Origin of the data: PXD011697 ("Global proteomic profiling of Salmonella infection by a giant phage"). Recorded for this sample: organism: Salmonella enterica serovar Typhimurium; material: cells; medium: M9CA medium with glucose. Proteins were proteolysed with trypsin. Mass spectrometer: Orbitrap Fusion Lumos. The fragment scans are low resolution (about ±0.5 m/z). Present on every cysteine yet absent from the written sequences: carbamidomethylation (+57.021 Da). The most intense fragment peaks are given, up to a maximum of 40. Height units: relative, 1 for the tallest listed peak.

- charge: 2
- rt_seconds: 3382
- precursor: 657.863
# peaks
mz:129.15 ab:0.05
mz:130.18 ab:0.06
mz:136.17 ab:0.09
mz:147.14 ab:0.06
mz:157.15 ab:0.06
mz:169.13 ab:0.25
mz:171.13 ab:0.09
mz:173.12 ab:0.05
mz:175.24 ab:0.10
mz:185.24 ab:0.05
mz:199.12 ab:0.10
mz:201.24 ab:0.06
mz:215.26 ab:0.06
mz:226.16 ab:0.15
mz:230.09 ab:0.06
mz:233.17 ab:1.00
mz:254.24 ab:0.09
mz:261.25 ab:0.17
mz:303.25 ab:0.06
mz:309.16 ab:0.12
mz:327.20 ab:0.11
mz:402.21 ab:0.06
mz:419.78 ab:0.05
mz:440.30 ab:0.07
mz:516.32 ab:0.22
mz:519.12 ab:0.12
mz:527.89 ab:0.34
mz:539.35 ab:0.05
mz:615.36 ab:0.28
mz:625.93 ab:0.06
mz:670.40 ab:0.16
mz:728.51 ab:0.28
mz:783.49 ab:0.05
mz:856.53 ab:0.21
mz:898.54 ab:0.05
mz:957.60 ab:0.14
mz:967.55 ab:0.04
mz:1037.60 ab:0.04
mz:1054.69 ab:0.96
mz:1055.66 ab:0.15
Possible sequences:
1) M[+15.9949]LPTQLVNVQR	very strong, 99%
Calculated monoisotopic mass: 1313.7126 Da
Explained intensity: 66%
Backbone bonds with an ion: 9 of 10
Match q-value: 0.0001
Observed mass: 1313.711 Da
Residues whose order the peaks leave open: M1-L2
Peak labels: [(175.24, "y1 +R"), (303.25, "y2 +Q"), (402.21, "y3 +V"), (516.32, "y4 +N"), (615.36, "y5 +V"), (728.51, "y6 +L"), (856.53, "y7 +Q"), (957.60, "y8 +T"), (1054.69, "y9 +P"), (527.89, "y9(2+)"), (261.25, "b2 +M[+15.9949]L"), (157.15, "y1-H2O"), (1037.60, "y9-NH3"), (233.17, "a2"), (1055.66, "y9+i")]